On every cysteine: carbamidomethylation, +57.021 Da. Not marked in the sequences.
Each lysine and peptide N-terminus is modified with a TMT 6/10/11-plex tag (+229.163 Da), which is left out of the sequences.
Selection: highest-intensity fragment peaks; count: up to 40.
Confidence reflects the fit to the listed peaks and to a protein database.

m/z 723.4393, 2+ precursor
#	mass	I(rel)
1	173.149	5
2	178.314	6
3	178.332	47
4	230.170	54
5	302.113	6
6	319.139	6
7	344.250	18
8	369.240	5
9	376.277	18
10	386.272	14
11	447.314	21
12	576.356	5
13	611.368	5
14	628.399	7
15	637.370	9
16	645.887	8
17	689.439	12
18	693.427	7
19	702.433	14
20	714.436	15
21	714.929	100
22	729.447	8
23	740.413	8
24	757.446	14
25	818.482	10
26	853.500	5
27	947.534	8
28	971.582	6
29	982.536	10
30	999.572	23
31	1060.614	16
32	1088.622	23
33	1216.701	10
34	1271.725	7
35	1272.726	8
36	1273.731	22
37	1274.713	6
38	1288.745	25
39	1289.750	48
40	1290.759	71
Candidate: RLEELEAK - 0.99
Monoisotopic mass: 1444.8655 Da
Precursor mass error: -1.0 ppm
Bond coverage: 7 of 7
Species: Homo sapiens
Fragment assignments: {"y1": 376.277, "y2": 447.314, "y3": 576.356, "y4": 689.439, "y5": 818.482, "y6": 947.534, "y7": 1060.614, "b1": 386.272, "b3": 628.399, "b4": 757.446, "b6": 999.572, "b3-NH3": 611.368, "b4-NH3": 740.413, "b5-NH3": 853.500, "b6-NH3": 982.536, "a4": 729.447, "p-H2O++": 714.436, "p-NH3++": 714.929, "tag ion": 230.170}

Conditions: Source species: Homo sapiens. Experimental condition: material: cultured cells. Cleaved with trypsin. How were the spectra acquired? On Orbitrap Fusion Lumos, using HCD.